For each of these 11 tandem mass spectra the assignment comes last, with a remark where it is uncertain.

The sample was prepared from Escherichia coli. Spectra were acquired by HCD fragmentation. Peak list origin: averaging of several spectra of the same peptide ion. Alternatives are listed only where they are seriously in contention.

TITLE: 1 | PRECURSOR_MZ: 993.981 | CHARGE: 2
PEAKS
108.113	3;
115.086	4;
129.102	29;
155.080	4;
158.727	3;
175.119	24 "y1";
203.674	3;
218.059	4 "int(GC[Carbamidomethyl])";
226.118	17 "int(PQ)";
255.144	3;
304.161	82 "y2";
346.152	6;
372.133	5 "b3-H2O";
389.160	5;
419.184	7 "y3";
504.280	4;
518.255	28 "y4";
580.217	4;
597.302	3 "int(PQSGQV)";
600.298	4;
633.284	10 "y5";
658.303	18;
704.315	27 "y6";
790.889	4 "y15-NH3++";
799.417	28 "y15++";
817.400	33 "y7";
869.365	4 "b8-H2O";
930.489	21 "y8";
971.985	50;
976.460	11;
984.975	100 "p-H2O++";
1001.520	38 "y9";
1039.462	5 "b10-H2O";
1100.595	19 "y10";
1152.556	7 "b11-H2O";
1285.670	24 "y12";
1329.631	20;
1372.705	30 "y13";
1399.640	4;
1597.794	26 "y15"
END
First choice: K[Carboxy]GC[Carbamidomethyl]PQSGQVAIIADVDER
Reliability: very high

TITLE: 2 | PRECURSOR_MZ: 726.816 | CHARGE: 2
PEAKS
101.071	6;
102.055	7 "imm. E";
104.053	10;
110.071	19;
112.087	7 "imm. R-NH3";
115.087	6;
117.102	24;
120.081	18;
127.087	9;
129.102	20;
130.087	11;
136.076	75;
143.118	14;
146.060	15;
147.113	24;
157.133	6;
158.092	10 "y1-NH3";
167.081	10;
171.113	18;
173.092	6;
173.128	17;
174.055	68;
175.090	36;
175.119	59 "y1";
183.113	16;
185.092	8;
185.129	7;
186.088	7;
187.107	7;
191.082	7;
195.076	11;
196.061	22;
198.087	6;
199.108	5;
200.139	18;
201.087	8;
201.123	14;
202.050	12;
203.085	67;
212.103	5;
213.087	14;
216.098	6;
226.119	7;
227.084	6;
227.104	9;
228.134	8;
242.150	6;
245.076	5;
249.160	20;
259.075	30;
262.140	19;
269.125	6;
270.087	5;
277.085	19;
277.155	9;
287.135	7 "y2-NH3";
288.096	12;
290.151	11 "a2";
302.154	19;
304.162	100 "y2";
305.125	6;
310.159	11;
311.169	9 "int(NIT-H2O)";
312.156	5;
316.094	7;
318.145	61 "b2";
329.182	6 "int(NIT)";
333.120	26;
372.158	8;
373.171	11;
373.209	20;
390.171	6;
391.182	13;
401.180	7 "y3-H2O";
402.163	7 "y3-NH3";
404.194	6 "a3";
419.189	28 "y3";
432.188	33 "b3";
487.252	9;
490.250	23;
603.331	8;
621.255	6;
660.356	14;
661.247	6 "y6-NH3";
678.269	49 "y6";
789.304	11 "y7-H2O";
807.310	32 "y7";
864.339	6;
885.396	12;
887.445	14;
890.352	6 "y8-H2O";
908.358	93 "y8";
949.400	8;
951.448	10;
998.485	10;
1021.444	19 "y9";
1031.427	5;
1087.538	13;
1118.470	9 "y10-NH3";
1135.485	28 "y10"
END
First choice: VW[Dioxidation]NITEGSDDER
Reliability: very high

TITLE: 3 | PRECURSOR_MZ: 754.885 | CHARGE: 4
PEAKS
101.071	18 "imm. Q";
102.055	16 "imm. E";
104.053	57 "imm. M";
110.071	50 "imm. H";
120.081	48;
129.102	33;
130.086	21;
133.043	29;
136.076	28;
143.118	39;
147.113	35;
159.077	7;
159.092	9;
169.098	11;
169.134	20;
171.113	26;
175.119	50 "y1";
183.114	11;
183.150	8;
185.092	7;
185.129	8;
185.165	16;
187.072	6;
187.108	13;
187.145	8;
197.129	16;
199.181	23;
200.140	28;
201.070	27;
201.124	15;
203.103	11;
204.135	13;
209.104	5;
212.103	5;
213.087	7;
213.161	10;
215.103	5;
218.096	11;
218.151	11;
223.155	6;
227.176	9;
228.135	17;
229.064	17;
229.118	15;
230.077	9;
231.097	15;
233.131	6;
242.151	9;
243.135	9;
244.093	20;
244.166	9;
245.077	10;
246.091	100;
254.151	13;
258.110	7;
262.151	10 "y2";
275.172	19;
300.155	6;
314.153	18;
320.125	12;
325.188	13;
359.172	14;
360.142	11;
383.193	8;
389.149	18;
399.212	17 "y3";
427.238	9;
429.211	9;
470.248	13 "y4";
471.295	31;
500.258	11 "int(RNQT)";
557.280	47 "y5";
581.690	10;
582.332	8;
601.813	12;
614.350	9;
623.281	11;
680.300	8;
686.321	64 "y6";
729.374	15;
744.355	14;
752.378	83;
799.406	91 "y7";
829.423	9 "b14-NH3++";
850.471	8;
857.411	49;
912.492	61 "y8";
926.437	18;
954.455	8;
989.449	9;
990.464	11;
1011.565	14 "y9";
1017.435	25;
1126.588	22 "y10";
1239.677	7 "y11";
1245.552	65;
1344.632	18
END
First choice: SQM[Oxidation]ITLKRNQTLDECLDVIIESAHSR
Reliability: high

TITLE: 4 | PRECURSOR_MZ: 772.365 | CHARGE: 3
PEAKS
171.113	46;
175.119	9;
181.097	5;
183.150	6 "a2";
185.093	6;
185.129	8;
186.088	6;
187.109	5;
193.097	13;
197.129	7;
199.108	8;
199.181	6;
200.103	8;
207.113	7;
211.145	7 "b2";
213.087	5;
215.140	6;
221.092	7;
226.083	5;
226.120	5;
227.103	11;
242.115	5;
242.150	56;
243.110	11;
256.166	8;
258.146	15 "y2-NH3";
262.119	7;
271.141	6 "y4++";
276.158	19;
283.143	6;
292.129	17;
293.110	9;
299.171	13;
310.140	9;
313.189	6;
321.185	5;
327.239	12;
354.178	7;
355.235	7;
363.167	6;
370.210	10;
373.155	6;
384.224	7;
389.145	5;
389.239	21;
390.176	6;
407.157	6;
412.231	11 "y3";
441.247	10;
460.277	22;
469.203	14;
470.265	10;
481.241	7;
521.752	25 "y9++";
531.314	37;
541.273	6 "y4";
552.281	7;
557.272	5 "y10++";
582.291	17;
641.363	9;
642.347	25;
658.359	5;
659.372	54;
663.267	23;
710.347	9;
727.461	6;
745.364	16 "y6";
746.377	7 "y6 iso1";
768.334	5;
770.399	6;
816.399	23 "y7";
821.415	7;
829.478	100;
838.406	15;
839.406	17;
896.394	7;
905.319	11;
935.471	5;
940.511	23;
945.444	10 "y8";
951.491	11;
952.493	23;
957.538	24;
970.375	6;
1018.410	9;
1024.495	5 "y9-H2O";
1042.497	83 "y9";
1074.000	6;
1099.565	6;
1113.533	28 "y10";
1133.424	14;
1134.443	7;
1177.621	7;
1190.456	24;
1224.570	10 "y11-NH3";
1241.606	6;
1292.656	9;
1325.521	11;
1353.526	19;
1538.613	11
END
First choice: PIFYM[Oxidation]TASFQAPEAGFEHQK
Reliability: high

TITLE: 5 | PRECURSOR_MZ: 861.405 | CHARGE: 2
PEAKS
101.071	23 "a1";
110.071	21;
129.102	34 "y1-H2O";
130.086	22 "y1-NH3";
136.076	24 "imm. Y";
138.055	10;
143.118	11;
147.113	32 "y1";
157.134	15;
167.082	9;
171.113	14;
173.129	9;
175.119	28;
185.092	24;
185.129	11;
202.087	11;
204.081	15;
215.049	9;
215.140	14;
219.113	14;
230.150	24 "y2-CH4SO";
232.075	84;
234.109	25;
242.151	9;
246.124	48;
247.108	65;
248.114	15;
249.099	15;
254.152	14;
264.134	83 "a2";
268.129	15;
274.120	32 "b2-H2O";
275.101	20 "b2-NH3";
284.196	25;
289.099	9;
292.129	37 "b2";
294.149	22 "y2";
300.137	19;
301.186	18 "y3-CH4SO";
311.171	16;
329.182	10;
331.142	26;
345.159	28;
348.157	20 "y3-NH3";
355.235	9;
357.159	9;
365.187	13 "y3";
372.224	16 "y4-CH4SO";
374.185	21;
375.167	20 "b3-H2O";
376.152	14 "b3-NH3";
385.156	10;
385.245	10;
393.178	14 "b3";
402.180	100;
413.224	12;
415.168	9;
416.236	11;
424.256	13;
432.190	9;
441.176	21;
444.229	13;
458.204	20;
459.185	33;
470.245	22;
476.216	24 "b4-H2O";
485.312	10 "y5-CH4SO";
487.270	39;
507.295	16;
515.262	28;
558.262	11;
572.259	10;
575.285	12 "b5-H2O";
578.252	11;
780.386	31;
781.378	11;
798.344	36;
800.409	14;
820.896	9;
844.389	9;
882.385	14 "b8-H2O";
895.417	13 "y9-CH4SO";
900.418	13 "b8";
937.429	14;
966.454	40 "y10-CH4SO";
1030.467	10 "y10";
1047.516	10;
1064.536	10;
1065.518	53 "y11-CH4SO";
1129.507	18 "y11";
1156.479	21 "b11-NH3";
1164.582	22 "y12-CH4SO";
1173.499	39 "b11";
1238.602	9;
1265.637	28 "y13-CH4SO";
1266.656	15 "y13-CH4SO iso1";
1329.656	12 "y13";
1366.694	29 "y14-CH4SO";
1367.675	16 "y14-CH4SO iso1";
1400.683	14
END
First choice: QYTTVVADTGDIAAM[Oxidation]K plus a sodium ion in place of a proton (+21.982 Da), site not determined
Reliability: very high

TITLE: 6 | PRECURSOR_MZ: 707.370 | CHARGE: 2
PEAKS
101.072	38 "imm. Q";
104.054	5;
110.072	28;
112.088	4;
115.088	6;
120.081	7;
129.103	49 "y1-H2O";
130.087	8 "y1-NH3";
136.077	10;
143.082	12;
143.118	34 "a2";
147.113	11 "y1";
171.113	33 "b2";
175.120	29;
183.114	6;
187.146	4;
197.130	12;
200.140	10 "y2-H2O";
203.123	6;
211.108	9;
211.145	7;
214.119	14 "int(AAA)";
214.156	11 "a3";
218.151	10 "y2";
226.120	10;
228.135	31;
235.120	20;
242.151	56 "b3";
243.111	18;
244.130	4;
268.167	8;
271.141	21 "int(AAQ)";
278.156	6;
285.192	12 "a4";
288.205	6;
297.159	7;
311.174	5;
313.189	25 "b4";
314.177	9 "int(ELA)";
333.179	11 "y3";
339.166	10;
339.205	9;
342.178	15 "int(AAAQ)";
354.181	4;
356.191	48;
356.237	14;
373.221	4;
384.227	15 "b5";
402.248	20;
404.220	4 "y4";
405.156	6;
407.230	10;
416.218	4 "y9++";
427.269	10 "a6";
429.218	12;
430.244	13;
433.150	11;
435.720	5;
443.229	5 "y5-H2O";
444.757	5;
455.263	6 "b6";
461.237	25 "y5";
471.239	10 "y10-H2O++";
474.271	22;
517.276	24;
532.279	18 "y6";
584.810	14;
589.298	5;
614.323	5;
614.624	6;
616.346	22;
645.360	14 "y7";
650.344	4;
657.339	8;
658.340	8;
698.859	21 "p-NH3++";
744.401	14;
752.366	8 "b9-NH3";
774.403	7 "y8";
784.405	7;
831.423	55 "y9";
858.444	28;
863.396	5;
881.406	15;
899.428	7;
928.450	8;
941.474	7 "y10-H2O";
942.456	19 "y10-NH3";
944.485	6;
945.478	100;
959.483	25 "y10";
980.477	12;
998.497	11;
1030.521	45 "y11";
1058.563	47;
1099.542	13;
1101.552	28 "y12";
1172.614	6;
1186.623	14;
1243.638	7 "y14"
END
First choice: GIAAAAQGELAGADAK
Reliability: moderate
Other candidates: GIAAAAQGELAGAN[Deamidated]AK (very low)

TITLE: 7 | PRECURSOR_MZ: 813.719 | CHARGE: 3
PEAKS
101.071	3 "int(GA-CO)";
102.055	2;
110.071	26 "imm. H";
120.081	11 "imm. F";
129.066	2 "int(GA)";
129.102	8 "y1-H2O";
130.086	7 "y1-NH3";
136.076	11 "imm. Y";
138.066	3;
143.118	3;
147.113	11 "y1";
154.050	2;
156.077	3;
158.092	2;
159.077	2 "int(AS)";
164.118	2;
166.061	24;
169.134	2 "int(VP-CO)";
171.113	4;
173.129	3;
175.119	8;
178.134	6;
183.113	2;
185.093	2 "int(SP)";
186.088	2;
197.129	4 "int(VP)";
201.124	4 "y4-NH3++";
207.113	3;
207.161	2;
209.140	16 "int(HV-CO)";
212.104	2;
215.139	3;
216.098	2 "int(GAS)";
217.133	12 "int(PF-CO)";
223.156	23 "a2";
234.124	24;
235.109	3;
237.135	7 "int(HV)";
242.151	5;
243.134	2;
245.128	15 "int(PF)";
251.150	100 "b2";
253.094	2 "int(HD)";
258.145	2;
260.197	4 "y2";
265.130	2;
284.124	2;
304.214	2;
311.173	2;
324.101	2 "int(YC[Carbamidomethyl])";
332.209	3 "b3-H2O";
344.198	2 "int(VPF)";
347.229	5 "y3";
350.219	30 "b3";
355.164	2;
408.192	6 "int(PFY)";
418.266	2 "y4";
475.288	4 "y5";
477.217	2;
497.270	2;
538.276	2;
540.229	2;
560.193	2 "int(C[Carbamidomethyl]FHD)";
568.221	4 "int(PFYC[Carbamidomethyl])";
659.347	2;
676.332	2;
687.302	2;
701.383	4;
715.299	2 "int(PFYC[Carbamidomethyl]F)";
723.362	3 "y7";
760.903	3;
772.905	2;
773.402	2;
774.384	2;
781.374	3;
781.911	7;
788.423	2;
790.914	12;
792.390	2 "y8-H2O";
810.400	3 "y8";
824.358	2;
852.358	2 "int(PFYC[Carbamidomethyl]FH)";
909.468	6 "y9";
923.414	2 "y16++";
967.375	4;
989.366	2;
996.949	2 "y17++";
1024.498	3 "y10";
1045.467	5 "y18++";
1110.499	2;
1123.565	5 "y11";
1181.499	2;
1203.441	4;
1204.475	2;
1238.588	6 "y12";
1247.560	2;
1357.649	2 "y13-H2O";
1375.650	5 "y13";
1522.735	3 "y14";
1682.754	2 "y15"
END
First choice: LHVPFYC[Carbamidomethyl]FHDVDVSPEGASLK with a sodium ion in place of a proton (+21.982 Da) (unlocalised)
Reliability: very high

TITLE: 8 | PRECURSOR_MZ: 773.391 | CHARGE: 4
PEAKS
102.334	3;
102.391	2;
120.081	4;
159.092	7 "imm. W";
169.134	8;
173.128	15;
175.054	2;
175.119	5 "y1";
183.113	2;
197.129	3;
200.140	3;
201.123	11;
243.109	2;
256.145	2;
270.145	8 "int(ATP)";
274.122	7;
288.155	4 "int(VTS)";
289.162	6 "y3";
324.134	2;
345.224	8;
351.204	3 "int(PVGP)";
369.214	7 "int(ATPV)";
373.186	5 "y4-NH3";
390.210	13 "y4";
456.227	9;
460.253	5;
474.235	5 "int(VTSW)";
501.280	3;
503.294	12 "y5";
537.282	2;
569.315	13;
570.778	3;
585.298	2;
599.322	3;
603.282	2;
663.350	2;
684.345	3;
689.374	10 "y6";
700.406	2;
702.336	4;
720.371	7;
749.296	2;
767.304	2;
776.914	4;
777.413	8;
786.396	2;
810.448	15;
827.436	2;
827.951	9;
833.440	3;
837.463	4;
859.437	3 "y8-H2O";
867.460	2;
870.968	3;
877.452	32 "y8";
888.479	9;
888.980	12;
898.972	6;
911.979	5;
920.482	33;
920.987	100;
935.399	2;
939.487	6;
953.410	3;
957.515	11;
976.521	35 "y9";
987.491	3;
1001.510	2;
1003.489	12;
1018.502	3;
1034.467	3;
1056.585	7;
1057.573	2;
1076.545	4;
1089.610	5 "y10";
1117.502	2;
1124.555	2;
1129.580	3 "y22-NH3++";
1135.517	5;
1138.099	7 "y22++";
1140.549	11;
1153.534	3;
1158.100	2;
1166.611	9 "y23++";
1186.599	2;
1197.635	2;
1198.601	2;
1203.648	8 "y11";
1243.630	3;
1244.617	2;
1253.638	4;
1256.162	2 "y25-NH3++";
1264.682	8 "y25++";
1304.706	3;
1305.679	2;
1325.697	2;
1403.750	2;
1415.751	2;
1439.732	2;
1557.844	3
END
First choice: ETC[Carbamidomethyl]ATPVGPAAGPHTQLAQNIVTSWLTGGR
Reliability: high

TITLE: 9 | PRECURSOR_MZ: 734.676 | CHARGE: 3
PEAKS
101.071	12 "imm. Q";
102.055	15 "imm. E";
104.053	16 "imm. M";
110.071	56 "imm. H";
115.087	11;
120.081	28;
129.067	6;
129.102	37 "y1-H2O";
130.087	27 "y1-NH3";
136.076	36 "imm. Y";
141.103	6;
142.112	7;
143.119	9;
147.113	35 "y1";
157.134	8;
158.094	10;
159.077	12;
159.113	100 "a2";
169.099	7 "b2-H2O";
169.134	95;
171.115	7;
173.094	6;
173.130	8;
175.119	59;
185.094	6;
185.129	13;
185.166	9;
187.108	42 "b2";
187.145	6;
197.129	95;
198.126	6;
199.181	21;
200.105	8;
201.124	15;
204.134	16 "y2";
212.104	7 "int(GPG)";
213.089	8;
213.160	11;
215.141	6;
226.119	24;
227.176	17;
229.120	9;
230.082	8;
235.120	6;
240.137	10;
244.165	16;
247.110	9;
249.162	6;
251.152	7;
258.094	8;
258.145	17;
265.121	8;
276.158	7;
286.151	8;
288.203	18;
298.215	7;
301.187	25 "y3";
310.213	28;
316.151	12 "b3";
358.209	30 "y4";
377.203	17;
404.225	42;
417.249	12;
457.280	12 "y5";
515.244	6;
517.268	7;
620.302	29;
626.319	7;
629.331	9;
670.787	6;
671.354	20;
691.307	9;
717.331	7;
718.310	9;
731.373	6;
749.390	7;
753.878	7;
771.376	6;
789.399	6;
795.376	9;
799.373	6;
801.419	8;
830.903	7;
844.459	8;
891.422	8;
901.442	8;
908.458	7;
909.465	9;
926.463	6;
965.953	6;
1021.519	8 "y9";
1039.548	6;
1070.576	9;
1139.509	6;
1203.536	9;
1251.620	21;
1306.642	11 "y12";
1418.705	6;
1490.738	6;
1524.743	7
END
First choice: SVEYM[Oxidation]AAQGVEHLYEVGPGK plus a sodium ion in place of a proton (+21.982 Da), site not determined
Reliability: very high

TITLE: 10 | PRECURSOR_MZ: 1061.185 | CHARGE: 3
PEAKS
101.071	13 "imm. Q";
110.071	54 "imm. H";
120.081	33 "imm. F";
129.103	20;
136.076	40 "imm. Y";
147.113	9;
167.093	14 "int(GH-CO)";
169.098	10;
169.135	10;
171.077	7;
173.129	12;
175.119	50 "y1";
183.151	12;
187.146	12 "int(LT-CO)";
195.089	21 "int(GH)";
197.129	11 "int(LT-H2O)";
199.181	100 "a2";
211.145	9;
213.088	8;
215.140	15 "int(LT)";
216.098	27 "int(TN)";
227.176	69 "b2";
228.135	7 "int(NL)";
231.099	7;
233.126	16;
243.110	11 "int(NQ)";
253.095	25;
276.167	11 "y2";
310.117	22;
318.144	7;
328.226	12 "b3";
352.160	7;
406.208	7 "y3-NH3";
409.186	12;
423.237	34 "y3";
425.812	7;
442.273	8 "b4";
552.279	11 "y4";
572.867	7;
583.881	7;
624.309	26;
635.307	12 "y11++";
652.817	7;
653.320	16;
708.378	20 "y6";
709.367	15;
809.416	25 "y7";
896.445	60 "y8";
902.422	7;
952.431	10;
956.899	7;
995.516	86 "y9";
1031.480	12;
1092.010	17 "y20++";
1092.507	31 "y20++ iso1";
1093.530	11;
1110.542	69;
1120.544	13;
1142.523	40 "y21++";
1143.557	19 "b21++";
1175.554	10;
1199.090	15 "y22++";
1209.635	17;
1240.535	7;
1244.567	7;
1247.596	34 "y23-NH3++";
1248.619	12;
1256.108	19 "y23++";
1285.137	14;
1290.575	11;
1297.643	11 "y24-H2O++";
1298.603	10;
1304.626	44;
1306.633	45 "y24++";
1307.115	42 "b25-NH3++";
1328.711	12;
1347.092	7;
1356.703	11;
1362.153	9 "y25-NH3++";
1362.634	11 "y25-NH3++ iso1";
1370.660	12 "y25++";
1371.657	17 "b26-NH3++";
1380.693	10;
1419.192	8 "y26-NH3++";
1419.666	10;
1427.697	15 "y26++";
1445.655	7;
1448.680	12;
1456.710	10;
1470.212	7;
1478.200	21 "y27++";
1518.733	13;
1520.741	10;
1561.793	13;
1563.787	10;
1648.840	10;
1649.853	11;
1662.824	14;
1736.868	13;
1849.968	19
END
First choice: ILTNQTNLTSTFYTGSIGHDVSTGVEFTR with a sodium ion in place of a proton (+21.982 Da); the site is not settled
Reliability: very high

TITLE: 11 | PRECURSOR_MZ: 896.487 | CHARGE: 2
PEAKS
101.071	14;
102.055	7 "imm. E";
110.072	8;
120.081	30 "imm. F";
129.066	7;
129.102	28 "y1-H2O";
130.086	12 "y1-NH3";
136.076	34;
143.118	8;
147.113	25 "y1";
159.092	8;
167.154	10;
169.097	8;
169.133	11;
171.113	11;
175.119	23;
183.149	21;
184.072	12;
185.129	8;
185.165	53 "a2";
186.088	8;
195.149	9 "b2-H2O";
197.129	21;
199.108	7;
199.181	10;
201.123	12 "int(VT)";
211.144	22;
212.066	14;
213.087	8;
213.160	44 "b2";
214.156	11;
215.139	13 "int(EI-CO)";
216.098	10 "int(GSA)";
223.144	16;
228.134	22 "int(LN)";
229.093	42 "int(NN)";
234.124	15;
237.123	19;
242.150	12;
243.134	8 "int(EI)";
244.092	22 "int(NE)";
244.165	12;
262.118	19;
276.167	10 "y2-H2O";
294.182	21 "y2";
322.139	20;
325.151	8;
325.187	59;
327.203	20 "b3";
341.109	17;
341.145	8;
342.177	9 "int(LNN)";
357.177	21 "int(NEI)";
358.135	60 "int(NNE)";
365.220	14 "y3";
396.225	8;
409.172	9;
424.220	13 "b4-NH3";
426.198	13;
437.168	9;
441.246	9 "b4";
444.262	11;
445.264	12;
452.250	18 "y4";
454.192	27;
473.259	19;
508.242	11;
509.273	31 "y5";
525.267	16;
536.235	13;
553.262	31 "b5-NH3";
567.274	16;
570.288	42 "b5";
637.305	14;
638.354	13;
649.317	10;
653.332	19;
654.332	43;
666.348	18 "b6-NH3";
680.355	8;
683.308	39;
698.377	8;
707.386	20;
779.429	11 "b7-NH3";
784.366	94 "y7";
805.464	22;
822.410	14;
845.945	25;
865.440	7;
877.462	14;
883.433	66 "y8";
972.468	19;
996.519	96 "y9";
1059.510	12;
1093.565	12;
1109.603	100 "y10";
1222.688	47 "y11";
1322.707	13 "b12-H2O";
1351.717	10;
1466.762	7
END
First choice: VLNNEIILVTC[Propionamide]GSAFK
Reliability: very high